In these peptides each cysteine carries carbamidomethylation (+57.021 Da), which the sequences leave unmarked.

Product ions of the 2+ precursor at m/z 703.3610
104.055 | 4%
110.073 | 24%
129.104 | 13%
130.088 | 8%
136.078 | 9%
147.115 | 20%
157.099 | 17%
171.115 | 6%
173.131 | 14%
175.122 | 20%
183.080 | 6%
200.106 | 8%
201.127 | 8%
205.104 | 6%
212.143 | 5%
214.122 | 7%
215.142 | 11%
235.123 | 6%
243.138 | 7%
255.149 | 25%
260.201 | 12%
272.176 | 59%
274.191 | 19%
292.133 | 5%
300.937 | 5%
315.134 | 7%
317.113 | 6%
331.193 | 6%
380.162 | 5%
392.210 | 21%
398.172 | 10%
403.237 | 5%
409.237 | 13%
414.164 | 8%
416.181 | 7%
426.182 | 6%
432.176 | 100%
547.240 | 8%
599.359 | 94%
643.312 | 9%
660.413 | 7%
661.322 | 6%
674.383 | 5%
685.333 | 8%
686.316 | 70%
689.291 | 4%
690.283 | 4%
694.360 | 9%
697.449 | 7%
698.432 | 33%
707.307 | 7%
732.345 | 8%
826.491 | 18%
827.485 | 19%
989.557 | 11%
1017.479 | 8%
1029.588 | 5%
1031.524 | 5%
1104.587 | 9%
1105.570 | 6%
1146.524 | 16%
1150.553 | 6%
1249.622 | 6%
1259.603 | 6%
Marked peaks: y1+ at 147.115, y2+ at 260.201, y6+ at 674.383, b6+ at 732.345, b9+ at 1017.479, b10+ at 1146.524, b11+ at 1259.603, y1-H2O+ at 129.104, y1-NH3+ at 130.088, precursor-H2O++ at 694.360
Rank 1: ESFRPDLGDEIK [90%]
PTMs: none | Chemical formula: C61H96N16O22 | Monoisotopic mass: 1404.6885 Da | Error: +13.5 ppm | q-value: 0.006 | Precursor neutral mass: 1404.707 Da

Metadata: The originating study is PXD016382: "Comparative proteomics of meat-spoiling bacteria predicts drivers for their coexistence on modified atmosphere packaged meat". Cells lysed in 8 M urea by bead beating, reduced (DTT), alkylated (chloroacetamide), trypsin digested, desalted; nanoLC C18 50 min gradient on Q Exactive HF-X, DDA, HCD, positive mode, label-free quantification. Conditions of this sample: material: bacterial cells; medium: meat simulation medium; time: exponential growth phase. Digested with trypsin. Acquisition: HCD on Q Exactive HF-X.